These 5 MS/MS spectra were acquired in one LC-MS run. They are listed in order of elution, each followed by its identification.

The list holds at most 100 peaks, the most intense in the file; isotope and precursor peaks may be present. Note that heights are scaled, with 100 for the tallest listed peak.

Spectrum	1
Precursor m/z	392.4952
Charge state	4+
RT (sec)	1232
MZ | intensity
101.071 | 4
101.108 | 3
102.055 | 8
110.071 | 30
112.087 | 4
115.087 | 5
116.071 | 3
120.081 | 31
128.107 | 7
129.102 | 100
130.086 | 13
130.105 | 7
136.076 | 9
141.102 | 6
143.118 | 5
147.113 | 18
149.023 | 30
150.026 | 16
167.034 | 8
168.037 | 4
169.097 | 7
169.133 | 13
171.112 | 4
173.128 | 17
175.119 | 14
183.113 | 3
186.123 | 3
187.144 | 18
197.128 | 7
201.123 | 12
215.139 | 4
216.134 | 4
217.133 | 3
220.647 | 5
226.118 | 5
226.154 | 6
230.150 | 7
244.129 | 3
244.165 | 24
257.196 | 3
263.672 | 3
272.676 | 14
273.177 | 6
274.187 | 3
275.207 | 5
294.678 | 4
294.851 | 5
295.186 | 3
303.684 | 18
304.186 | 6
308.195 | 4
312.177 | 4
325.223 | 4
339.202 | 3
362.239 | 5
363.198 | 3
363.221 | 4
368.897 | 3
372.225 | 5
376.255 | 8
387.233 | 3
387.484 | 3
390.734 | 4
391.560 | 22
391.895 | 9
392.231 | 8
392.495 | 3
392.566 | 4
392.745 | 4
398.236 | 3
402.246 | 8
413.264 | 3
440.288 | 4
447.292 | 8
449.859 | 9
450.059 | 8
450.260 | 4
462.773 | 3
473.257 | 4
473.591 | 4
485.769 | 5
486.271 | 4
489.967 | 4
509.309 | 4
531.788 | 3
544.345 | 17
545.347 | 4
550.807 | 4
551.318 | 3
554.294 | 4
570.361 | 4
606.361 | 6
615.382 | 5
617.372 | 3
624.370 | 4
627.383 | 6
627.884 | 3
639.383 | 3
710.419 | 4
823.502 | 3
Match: VTIKDKPAVAPATKK, probability 99%
Matched intensity: 36%
Source protein: Titin (TTN, Q8WZ42)
Residues: 9360-9374
Taxon: Homo sapiens
Residues the ladder does not order: K4-K6, P7-V9
Peaks accounted for: 129.102 y1-H2O, 147.113 y1, 173.128 a2, 544.345 y5, 272.676 y5^2, 130.086 y1-NH3, 201.123 b2, 376.255 y3, 447.292 y4, 130.105 y1-H2O 13C, 273.177 y5^2 13C, 627.383 y12^2, 615.382 y6, 275.207 y2, 294.851 y9^3, 372.225 int(KDK), 392.745 precursor^4 13C, 308.195 y6^2, 545.347 y5 13C, 489.967 y14^3, 392.495 precursor^4, 101.108 K immonium, 295.186 y9^3 13C, 627.884 y12^2 13C, 339.202 int(PAVA), 183.113 b2-H2O, 398.236 int(PATK), 257.196 y2-H2O, 263.672 y5-H2O^2

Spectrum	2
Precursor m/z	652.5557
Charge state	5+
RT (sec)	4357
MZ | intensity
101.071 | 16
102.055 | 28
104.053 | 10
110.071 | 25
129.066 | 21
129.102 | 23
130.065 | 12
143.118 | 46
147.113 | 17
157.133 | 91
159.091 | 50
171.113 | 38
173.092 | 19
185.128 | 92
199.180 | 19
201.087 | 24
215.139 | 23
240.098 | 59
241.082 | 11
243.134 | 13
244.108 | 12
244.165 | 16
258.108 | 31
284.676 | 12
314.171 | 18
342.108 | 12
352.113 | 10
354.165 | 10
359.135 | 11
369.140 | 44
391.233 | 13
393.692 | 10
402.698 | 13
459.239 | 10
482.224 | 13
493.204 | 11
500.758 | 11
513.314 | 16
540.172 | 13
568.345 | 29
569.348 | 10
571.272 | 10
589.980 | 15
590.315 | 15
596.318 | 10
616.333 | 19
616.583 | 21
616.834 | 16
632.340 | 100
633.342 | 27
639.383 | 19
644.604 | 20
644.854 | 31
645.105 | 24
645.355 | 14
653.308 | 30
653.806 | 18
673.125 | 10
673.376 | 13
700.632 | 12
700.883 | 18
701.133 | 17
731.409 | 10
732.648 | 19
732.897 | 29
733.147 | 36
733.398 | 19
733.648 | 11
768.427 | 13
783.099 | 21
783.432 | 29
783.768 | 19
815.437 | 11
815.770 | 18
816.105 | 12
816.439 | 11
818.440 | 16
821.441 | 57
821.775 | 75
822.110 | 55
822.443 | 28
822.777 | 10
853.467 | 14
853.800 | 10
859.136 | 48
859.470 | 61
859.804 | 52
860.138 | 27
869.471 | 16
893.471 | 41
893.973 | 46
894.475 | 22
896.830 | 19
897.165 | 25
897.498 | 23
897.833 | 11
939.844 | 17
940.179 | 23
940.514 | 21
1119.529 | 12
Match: LAEQELLDSNERVQLLHTQNTSLIHTKK, probability 90%
Matched intensity: 40%
Source protein: Myosin-3 (MYH3, P11055)
Residues: 1702-1729
Taxon: Homo sapiens
Residues the ladder does not order: L1-A2, S9-I24, H25-K27
Peaks accounted for: 185.128 b2, 157.133 a2, 821.775 y21^3 13C, 859.470 y22^3 13C, 821.441 y21^3, 822.110 y21^3 13C2, 859.804 y22^3 13C2, 859.136 y22^3, 783.432 y20^3 13C, 102.055 E immonium, 822.443 y21^3 13C3, 860.138 y22^3 13C3, 110.071 H immonium, 897.165 y23^3 13C, 897.498 y23^3 13C2, 940.179 y24^3 13C, 129.102 y1-H2O, 783.099 y20^3, 940.514 y24^3 13C2, 896.830 y23^3, 783.768 y20^3 13C2, 314.171 b3, 147.113 y1, 939.844 y24^3, 513.314 y4, 101.071 Q immonium, 897.833 y23^3 13C3, 815.437 precursor^4, 571.272 b5

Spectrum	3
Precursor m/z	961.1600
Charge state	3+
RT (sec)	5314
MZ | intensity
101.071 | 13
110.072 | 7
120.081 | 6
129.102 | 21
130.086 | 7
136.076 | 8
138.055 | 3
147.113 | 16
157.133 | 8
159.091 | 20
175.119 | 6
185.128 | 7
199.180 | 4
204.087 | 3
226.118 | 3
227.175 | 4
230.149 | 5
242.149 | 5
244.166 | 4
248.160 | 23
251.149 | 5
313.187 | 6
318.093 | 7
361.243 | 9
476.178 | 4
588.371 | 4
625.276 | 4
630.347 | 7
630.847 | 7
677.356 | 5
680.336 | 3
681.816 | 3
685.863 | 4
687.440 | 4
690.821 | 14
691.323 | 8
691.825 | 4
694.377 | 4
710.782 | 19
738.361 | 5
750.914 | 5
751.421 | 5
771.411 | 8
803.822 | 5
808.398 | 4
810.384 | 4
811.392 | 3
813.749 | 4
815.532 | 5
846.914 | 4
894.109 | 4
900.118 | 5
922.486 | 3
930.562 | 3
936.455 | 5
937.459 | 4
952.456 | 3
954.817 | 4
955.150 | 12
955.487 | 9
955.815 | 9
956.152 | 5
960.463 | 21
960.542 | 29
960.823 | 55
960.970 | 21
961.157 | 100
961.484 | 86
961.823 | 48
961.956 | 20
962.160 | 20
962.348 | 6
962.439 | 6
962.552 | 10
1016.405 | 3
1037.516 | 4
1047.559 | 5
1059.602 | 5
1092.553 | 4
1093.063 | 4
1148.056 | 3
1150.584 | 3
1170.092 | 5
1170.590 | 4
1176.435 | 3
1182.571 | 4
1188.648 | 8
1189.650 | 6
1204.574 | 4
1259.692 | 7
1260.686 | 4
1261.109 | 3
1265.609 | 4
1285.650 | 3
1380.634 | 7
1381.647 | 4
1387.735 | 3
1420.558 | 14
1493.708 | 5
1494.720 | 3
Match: ALQETHQQTLDDLQAEEDKVNILTK picked at isotope +1, probability 90%
Matched intensity: 66%
Source protein: Myosin-8 (MYH8, P13535)
Residues: 1001-1025
Taxon: Homo sapiens
Residues the ladder does not order: A1-L2, E4-H6, N21-I22
Peaks accounted for: 961.157 precursor^3 13C, 961.484 precursor^3 13C2, 960.823 precursor^3, 961.823 precursor^3 13C3, 248.160 y2, 129.102 y1-H2O, 147.113 y1, 690.821 b12^2, 101.071 Q immonium, 955.150 precursor-NH3^3, 955.487 precursor-NH3^3 13C, 361.243 y3, 955.815 precursor-NH3^3 13C2, 1188.648 y10, 157.133 a2, 691.323 b12^2 13C, 185.128 b2, 110.072 H immonium, 130.086 y1-NH3, 1259.692 y11, 1380.634 b12, 630.847 y11^2 13C, 630.347 y11^2, 1189.650 y10 13C, 313.187 b3, 936.455 b8, 1493.708 b13, 815.532 y7, 230.149 y2-H2O, 956.152 precursor-NH3^3 13C3, 242.149 int(LQ), 751.421 y13^2 13C, 738.361 b13-H2O^2, 750.914 y13^2, 1059.602 y9, 588.371 y5, 954.817 precursor-H2O^3, 685.863 y12-NH3^2, 808.398 b7, 687.440 y6, 694.377 y12^2, 1265.609 b11, 1092.553 y19-NH3^2, 227.175 int(IL), 937.459 b8 13C, 1260.686 y11 13C, 1093.063 y19-NH3^2 13C, 1381.647 b12 13C, 846.914 b15^2, 691.825 b12^2 13C2, 199.180 int(IL-CO), 680.336 b6, 930.562 y8, 1387.735 y12, 681.816 b12-H2O^2, 922.486 y16^2, 1494.720 b13 13C, 1150.584 b10

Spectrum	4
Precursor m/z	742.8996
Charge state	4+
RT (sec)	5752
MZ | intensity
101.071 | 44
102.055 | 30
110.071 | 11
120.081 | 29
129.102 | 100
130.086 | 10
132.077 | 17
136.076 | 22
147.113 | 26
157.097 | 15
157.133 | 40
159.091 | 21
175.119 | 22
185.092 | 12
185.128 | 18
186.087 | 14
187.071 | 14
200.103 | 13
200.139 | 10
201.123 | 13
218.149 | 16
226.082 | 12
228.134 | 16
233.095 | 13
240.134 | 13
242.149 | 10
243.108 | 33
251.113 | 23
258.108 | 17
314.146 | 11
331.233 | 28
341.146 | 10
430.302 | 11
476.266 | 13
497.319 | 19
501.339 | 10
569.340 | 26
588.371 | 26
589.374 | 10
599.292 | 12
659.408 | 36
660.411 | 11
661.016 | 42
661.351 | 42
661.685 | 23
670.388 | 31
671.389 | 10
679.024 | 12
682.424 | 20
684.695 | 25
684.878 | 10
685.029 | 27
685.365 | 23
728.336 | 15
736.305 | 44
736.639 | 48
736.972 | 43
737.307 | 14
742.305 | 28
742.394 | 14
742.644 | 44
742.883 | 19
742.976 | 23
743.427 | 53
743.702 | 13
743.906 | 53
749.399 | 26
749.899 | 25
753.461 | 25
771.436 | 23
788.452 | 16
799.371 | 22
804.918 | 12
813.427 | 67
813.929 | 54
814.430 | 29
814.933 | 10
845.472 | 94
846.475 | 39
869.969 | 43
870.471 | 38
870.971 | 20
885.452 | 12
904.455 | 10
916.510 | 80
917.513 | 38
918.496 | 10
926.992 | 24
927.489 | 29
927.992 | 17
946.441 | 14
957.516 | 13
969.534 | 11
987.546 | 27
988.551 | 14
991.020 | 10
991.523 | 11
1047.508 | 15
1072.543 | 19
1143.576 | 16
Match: KQAQILASEAEKAEQINQAAGEASAVLAK picked at isotope +1, probability 90%
Matched intensity: 68%
Source protein: Stomatin-like protein 2, mitochondrial (STOML2, Q9UJZ1)
Residues: 222-250
Taxon: Homo sapiens
Residues the ladder does not order: K1-I5, S8-E9, A10-A13
Peaks accounted for: 129.102 y1-H2O, 845.472 y9, 916.510 y10, 813.427 b15^2, 813.929 b15^2 13C, 742.644 precursor^4, 101.071 Q immonium, 869.969 b16^2, 661.016 b18^3, 661.351 b18^3 13C, 157.133 int(LA-CO), 846.475 y9 13C, 917.513 y10 13C, 870.471 b16^2 13C, 659.408 y7, 243.108 int(NQ), 102.055 E immonium, 120.081 b2-H2O^2, 927.489 b17^2 13C, 814.430 b15^2 13C2, 331.233 y3, 987.546 y11, 685.029 b19^3 13C, 569.340 b5, 749.399 b14^2, 588.371 y6, 147.113 y1, 684.695 b19^3, 749.899 b14^2 13C, 753.461 b7, 926.992 b17^2, 685.365 b19^3 13C2, 661.685 b18^3 13C2, 682.424 b6, 870.971 b16^2 13C2, 185.128 int(LA), 927.992 b17^2 13C2, 258.108 int(EQ), 228.134 int(IN), 788.452 y8, 1143.576 y23^2, 218.149 y2, 187.071 int(GE), 988.551 y11 13C, 240.134 b2-NH3, 476.266 b9-H2O^2, 201.123 y2-NH3, 200.103 int(QA), 804.918 b15-NH3^2, 991.523 b18^2 13C, 430.302 y4, 314.146 int(NQA), 969.534 b9, 660.411 y7 13C, 501.339 y5, 814.933 b15^2 13C3, 684.878 b13^2, 589.374 y6 13C, 991.020 b18^2, 242.149 int(QI), 130.086 y1-NH3, 200.139 y2-H2O

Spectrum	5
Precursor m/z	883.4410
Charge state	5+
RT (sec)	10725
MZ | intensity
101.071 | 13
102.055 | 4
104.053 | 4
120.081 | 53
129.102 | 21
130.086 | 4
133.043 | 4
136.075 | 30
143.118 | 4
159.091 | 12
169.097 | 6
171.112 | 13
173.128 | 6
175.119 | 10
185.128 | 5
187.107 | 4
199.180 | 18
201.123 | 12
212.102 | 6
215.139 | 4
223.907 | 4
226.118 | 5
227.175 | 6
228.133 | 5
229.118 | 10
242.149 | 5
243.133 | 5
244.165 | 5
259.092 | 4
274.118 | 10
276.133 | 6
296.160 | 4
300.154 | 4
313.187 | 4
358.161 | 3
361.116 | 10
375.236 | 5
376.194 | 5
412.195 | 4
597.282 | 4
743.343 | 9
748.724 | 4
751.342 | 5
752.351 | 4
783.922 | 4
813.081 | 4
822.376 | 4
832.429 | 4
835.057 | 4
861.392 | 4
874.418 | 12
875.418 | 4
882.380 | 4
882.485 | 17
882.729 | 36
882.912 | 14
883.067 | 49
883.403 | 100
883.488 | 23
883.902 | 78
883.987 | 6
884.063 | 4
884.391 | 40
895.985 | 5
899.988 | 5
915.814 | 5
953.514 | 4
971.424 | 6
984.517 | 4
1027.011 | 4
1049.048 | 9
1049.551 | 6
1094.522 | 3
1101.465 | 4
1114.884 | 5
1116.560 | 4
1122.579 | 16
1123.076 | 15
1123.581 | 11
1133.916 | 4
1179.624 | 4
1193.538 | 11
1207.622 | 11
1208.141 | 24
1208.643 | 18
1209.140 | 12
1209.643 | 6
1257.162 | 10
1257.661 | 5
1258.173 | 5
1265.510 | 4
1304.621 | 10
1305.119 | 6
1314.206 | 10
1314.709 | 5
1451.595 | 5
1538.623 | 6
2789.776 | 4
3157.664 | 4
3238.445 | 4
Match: FQSSAVMALQ(+0.98)EAC(+57.02)EAYLVGLFEDTNLC(+57.02)AIHAKRVTIMPK, probability 85% or FQSSAVMALQEAC(+57.02)EAYLVGLFEDTNLC(+57.02)AIHAKRVTIMPK picked at isotope +1, probability 5%
Either deamidation, or the instrument picked a heavier isotope.
Matched intensity: 26%
Source protein: Histone H3.1 (H3C1, P68431)
Residues: 85-123
Taxon: Homo sapiens
Residues the ladder does not order: F1-Q2, S3-M7, L9-E11, A12-L17, G19-L20, D23-M37, P38-K39
Peaks accounted for (top candidate): 120.081 F immonium, 136.075 Y immonium, 129.102 y1-H2O, 1122.579 y19^2, 1123.076 y19^2 13C, 101.071 Q immonium, 1123.581 y19^2 13C2, 1193.538 b11, 1207.622 y21^2, 1257.162 y22^2, 361.116 int(EAC(+57.02)), 1049.048 y18^2, 276.133 b2, 1049.551 y18^2 13C, 1257.661 y22^2 13C, 1258.173 y22^2 13C2, 751.342 b7, 244.165 y2, 133.043 C(cam) immonium, 102.055 E immonium, 984.517 y17^2, 748.724 y19^3, 752.351 b7 13C, 104.053 M immonium, 822.376 b8, 130.086 y1-NH3

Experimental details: Taxon: Homo sapiens. Digestion of the proteins employed trypsin. Fragmentation type: HCD.